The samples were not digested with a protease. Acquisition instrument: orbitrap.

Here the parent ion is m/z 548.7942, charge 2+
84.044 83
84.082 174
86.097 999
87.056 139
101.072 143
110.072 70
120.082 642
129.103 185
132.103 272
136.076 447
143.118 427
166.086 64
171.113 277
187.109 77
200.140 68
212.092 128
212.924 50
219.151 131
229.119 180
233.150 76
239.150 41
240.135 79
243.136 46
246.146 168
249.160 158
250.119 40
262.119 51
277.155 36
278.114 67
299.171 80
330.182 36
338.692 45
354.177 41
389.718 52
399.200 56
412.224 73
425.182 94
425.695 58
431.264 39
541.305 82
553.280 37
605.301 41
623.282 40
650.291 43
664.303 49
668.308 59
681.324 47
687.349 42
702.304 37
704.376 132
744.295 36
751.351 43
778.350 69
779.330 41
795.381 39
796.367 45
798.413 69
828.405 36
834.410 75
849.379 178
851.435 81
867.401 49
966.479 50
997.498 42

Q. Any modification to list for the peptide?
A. Modifications to report: none.

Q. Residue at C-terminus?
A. L/I, that is, leucine or isoleucine.

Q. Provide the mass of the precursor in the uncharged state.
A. With 1.00728 as the proton mass, (m/z − 1.00728) × 2 = 1095.574 Da.

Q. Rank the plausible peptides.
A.
1. VAQKNYFNI (99%)

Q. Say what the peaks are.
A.
Q-NH3 immonium: 84.044
K-NH3 immonium: 84.082
L/I immonium: 86.097
N immonium: 87.056
Q immonium: 101.072
F immonium: 120.082
y1: 132.103
Y immonium: 136.076
a2: 143.118
b2: 171.113
y2-NH3: 229.119
y2: 246.146
internal-NY-CO: 250.119
internal-FN: 262.119
internal-NY: 278.114
b3: 299.171
internal-NYF: 425.182
b5: 541.305
b6-NH3: 687.349
b6: 704.376
y6: 798.413
b7-NH3: 834.410
b7: 851.435
y8: 997.498

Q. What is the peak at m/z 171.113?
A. m/z: 171.113 | Ion: b2 | Description: the first 2 residues (VA), charge 1+

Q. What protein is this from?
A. F-box only protein 25 (FBXO25, Q8TCJ0), residues 143 to 151.